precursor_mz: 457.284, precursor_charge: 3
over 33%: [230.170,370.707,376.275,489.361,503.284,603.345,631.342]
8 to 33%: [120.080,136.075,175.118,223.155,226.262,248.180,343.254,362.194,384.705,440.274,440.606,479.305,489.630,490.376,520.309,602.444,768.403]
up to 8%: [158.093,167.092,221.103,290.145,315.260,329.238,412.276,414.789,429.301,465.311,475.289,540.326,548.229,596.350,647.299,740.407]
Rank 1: (tmt)-LC(cam)QHIIK(tmt)
Chance of being right: 98%
Modifications: a TMT 6/10/11-plex tag on the N-terminus, carbamidomethylation on C2 and a TMT 6/10/11-plex tag on K7
Formula: C56[13C]8H110N14[15N]2O14S
Theoretical neutral mass: 1368.8317 Da
Intensity explained: 59%
Bonds covered: 6 of 6
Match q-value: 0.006
From protein: RCC1 and BTB domain-containing protein 1 (RCBTB1, Q8NDN9)
Protein positions: 458-464
Species: Homo sapiens
Neutral mass: 1368.830 Da
Assigned peaks:
ion	m/z
y2	489.361
b3	631.342
y1	376.275
tag ion	230.170
b2	503.284
a3	603.345
y3	602.444
b1	343.254
b4(2+)	384.705
b4	768.403
a2	475.289
a4	740.407
a1	315.260

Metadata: The sample comes from Homo sapiens. Sample details: strain: SaOS-2; material: osteosarcoma cells; tmt mix: MST4 overexpression and empty vector control, three replicates each. The peptides result from digestion with trypsin. Mass spectrometer Orbitrap Fusion, fragmentation HCD.